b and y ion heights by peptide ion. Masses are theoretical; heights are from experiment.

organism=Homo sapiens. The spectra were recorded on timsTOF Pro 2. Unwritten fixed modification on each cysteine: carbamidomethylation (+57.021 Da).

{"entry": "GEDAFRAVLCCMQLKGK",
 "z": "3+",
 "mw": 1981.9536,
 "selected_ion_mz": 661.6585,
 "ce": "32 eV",
 "peak_mz": [373.135, 374.175, 423.709, 432.725, 445.313, 480.251, 512.740, 569.282, 654.335, 704.412, 747.342, 805.920, 841.439, 846.410, 864.443, 898.952, 959.495, 1024.474],
 "height": [612, 121, 820, 589, 987, 999, 716, 566, 710, 283, 335, 450, 843, 404, 294, 439, 878, 144],
 "assignment": ["b4", "b7(2+)", "b8(2+)", "y7(2+)", "y4", "b9(2+)", "y8(2+)", "y9(2+)", "y11(2+)", "y6", "b7", "y13(2+)", "y14(2+)", "b8", "y7", "y15(2+)", "b9", "y8"]}

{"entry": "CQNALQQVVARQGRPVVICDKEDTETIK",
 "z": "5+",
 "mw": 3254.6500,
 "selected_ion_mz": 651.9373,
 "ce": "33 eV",
 "peak_mz": [289.096, 361.245, 403.139, 474.177, 591.335, 706.362, 727.370, 823.919, 835.404, 903.481, 1009.557, 1041.515, 1089.573],
 "height": [782, 880, 999, 427, 467, 565, 401, 408, 552, 769, 749, 263, 309],
 "assignment": ["b2", "y3", "b3", "b4", "y5", "y6", "b13(2+)", "y14(2+)", "y7", "b16(2+)", "b18(2+)", "b9", "b19(2+)"]}

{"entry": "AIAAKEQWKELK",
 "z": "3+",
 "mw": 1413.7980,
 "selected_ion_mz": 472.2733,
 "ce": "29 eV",
 "peak_mz": [260.197, 416.240, 480.761, 517.334, 544.809, 578.311, 580.327, 615.846, 634.854, 672.388, 703.414, 831.472, 960.515, 1088.610],
 "height": [490, 281, 205, 363, 444, 379, 254, 999, 147, 279, 401, 145, 254, 140],
 "assignment": ["y2", "y6(2+)", "y7(2+)", "y4", "y8(2+)", "b10(2+)", "y9(2+)", "y10(2+)", "b11(2+)", "y11(2+)", "y5", "y6", "y7", "y8"]}

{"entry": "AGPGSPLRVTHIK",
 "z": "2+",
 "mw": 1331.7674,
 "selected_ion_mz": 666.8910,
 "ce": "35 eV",
 "peak_mz": [260.197, 370.172, 397.256, 498.303, 597.372, 736.410, 753.473, 835.478, 866.557, 936.526, 963.610, 1073.585, 1107.663, 1186.669],
 "height": [577, 999, 807, 622, 761, 484, 945, 722, 599, 515, 807, 538, 238, 484],
 "assignment": ["y2", "b5", "y3", "y4", "y5", "b8", "y6", "b9", "y7", "b10", "y8", "b11", "y10", "b12"]}

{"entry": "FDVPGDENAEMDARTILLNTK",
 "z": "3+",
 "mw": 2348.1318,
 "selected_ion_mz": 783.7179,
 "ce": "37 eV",
 "peak_mz": [263.103, 362.171, 515.324, 516.245, 631.272, 738.398, 795.419, 859.941, 945.965, 994.475, 994.491, 1029.641, 1044.026, 1144.668],
 "height": [456, 333, 635, 469, 223, 430, 508, 381, 442, 552, 999, 232, 83, 153],
 "assignment": ["b2", "b3", "y9(2+)", "b5", "b6", "y13(2+)", "y14(2+)", "y15(2+)", "y17(2+)", "b18(2+)", "y18(2+)", "y9", "y19(2+)", "y10"]}

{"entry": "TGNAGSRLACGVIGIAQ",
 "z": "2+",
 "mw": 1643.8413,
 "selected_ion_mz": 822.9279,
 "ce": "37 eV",
 "peak_mz": [218.114, 273.119, 331.198, 344.156, 388.219, 401.178, 488.210, 501.303, 600.372, 644.311, 657.393, 757.395, 817.424, 828.432, 888.461, 988.463, 1001.545, 1045.484, 1144.553, 1157.646, 1257.637, 1301.699, 1314.658, 1372.737, 1427.742, 1498.779, 1543.801],
 "height": [358, 159, 223, 170, 385, 86, 185, 999, 79, 497, 172, 205, 168, 243, 35, 228, 80, 181, 298, 190, 553, 126, 157, 77, 272, 121, 102],
 "assignment": ["y2", "b3", "y3", "b4", "y4", "b5", "b6", "y5", "y6", "b7", "y7", "b8", "y8", "b9", "y9", "b10", "y10", "b11", "b12", "y11", "b13", "y13", "b14", "y14", "b15", "b16", "y16"]}

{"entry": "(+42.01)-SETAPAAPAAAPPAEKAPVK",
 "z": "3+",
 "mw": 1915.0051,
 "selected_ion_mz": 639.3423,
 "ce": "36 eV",
 "peak_mz": [259.092, 343.234, 360.140, 371.727, 414.271, 420.253, 431.177, 468.779, 504.298, 528.230, 539.816, 542.366, 575.335, 599.267, 623.861, 659.380, 670.304, 671.409, 694.898, 742.446, 743.425, 751.878, 778.943, 829.467, 839.499, 936.551, 1007.588, 1078.625, 1149.663, 1246.715, 1317.753, 1388.790],
 "height": [190, 182, 189, 136, 285, 333, 219, 409, 130, 86, 65, 255, 163, 93, 784, 350, 100, 134, 111, 13, 794, 93, 161, 119, 366, 999, 319, 58, 213, 205, 12, 101],
 "assignment": ["b2", "y3", "b3", "y7(2+)", "y4", "y8(2+)", "b4", "y9(2+)", "y10(2+)", "b5", "y11(2+)", "y5", "y12(2+)", "b6", "y13(2+)", "y14(2+)", "b7", "y6", "y15(2+)", "y7", "y16(2+)", "b16(2+)", "y17(2+)", "y18(2+)", "y8", "y9", "y10", "y11", "y12", "y13", "y14", "y15"]}

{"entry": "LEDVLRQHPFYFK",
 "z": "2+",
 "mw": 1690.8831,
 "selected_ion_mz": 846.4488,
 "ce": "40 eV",
 "peak_mz": [358.161, 457.245, 604.313, 701.366, 726.414, 838.425, 854.473, 991.532, 1398.716, 1449.764],
 "height": [394, 799, 674, 999, 411, 365, 303, 542, 474, 68],
 "assignment": ["b3", "y3", "y4", "y5", "b6", "y6", "b7", "b8", "b11", "y11"]}

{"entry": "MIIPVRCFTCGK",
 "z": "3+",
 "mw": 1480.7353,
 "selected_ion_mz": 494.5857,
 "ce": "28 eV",
 "peak_mz": [245.132, 364.165, 465.213, 514.244, 554.337, 562.771, 619.313, 675.855, 928.413, 1027.481, 1124.534, 1237.618],
 "height": [210, 137, 186, 329, 129, 999, 674, 262, 210, 204, 101, 141],
 "assignment": ["b2", "y3", "y4", "y8(2+)", "b5", "y9(2+)", "y10(2+)", "y11(2+)", "y7", "y8", "y9", "y10"]}